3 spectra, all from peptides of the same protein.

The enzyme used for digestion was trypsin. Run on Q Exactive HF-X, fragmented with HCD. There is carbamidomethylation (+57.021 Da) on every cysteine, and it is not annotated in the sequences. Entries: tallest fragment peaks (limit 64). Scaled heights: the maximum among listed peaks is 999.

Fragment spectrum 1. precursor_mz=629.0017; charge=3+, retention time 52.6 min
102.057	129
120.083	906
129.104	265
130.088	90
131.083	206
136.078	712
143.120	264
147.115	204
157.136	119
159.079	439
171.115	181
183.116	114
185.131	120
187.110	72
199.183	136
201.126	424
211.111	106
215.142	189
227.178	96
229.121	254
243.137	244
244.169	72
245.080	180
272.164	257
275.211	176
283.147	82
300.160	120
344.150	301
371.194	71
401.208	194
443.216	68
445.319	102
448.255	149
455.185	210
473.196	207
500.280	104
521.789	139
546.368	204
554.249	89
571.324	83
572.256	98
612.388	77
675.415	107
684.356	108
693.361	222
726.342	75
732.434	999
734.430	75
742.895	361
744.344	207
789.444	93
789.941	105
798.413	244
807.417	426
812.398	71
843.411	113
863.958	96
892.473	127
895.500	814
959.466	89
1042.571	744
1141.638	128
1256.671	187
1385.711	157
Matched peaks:
  102.057 imm(E)
  120.083 imm(F)
  129.104 y1-H2O
  130.088 y1-NH3
  131.083 a2
  136.078 imm(Y)
  143.120 internal-GI-CO
  147.115 y1
  159.079 b2
  171.115 internal-GI
  201.126 internal-EV-CO
  211.111 internal-EV-H2O
  215.142 internal-IE-CO
  229.121 internal-EV
  243.137 internal-IE
  244.169 a3
  245.080 internal-ED
  272.164 b3
  275.211 y2
  300.160 internal-GIE
  344.150 internal-VED
  401.208 b4
  443.216 internal-VEDV
  445.319 y4
  448.255 y8++
  473.196 internal-EVED
  500.280 b5
  521.789 y9++
  546.368 y5
  571.324 y10++
  675.415 y6
  684.356 y12-H2O++
  693.361 y12++
  726.342 b7-H2O
  732.434 y7
  742.895 y13++
  744.344 b7
  798.413 y14-H2O++
  807.417 y14++
  863.958 y15++
  892.473 y16++
  895.500 y8
  1042.571 y9
  1141.638 y10
  1256.671 y11
  1385.711 y12
Suggested sequence: TGIEVEDVFYGETGLKK 99%

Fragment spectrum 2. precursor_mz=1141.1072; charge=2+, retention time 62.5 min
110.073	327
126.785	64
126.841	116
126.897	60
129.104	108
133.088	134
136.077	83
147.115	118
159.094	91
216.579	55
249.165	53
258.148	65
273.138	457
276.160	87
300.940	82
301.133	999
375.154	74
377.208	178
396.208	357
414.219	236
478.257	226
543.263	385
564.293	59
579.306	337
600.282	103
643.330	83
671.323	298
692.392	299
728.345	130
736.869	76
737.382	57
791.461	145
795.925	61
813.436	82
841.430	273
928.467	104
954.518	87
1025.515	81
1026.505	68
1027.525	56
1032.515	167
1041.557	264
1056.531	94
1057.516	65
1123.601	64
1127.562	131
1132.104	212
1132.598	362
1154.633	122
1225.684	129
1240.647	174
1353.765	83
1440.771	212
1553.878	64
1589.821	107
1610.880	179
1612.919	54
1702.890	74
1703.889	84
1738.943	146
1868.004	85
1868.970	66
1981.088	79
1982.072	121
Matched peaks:
  110.073 imm(H)
  129.104 y1-H2O
  136.077 imm(Y)
  147.115 y1
  258.148 y2-H2O
  273.138 a2
  276.160 y2
  301.133 b2
  377.208 y3
  396.208 b3-H2O
  414.219 b3
  478.257 y4
  543.263 b4
  579.306 y5
  600.282 b5
  643.330 a6
  671.323 b6
  692.392 y6
  728.345 b7
  736.869 b14-H2O++
  791.461 y7
  813.436 a8
  841.430 b8
  928.467 b9
  954.518 y8
  1041.557 y9
  1056.531 b10
  1127.562 b11
  1132.104 parent-H2O++
  1132.598 parent-NH3++
  1225.684 y11
  1240.647 b12
  1440.771 y13
  1589.821 b15
  1610.880 y15
  1702.890 b16
  1703.889 b16 isotope
  1738.943 y17
  1868.004 y18
  1981.088 y19
Suggested sequence: HYLEGAGLSQAISYVLTTTEK 99%

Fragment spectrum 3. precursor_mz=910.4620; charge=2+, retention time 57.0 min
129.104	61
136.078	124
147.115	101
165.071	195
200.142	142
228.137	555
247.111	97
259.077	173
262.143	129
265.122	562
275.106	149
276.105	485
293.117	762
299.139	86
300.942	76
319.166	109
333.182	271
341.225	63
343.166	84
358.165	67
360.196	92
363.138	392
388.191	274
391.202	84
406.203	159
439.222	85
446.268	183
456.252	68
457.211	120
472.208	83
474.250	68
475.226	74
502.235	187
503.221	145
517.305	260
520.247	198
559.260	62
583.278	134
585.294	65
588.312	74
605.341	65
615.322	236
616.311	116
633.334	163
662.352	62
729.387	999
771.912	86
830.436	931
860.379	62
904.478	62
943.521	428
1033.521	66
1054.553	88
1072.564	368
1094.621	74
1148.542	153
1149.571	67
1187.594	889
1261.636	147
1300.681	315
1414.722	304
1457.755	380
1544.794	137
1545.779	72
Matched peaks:
  129.104 y1-H2O
  136.078 imm(Y)
  147.115 y1
  200.142 internal-LN-CO
  228.137 internal-LN
  262.143 y2
  265.122 a2
  275.106 b2-H2O
  293.117 b2
  333.182 y3
  341.225 internal-LNL
  343.166 internal-NLD
  358.165 internal-LDE
  388.191 b3-H2O
  391.202 internal-YLN
  406.203 b3
  446.268 y4
  456.252 internal-LNLD
  472.208 internal-NLDE
  502.235 b4-H2O
  503.221 b4-NH3
  517.305 y5
  520.247 b4
  583.278 internal-PDALAD
  585.294 y11-H2O++
  605.341 a5
  615.322 b5-H2O
  616.311 b5-NH3
  633.334 b5
  729.387 y7
  830.436 y8
  860.379 b7-NH3
  943.521 y9
  1054.553 y10-H2O
  1072.564 y10
  1187.594 y11
  1300.681 y12
  1414.722 y13
Suggested sequence: EYLNLDEITPDALADK 99%

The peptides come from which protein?
Phenylalanine--tRNA ligase beta subunit (pheT, A0AAW9K3W0, Carnobacterium maltaromaticum).

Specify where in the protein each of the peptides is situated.
EYLNLDEITPDALADK (10-25), TGIEVEDVFYGETGLKK (29-45), HYLEGAGLSQAISYVLTTTEK (509-529).

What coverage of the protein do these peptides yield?
7% of the sequence (54 out of 805 residues).